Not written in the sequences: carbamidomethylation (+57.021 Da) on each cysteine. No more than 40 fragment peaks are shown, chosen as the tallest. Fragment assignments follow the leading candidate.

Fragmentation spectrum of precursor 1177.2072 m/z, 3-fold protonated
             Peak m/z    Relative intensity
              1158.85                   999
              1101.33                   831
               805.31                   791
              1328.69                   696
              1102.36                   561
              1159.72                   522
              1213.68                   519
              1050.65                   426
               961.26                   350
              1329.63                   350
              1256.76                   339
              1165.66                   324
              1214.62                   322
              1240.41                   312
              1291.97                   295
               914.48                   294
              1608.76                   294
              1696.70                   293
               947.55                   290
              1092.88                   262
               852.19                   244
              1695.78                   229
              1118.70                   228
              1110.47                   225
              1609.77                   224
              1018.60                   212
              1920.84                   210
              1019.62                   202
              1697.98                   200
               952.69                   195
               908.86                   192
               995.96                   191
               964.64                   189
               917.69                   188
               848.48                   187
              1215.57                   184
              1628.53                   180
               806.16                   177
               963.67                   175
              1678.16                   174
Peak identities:
m/z 848.48: b8-H2O
m/z 852.19: b15++
m/z 914.48: y16++
m/z 917.69: b16++
m/z 947.55: y8
m/z 961.26: b17++
m/z 995.96: y17++
m/z 1018.60: y9
m/z 1050.65: b10
m/z 1101.33: y19++
m/z 1118.70: b20++
m/z 1158.85: y20++
m/z 1165.66: y10
m/z 1213.68: b11
m/z 1214.62: b11 13C
m/z 1240.41: y21++
m/z 1256.76: b22++
m/z 1291.97: b23++
m/z 1328.69: b12
m/z 1329.63: b12 13C
m/z 1678.16: b30++
m/z 1920.84: b17
Peptide: SIAEQAHELAYDPNYMSPFAQ(+0.98)FACDNGLNVR
Probability correct: 70%
Also possible: SIAEQAHELAYDPN(+0.98)YMSPFAQFACDNGLNVR (10%); SIAEQAHELAYDPNYMSPFAQFACDNGLNVR isolated at M+1 (5%); none of these (15%)
Precursor neutral mass: 3528.600 Da

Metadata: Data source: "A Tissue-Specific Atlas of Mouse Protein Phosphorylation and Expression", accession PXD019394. The origin of the sample is Mus musculus. Proteins were cut into peptides with trypsin. The fragmentation method was CID, and the measurements were made on LTQ Orbitrap. Fragment masses are of low resolution, good to about 0.5 m/z.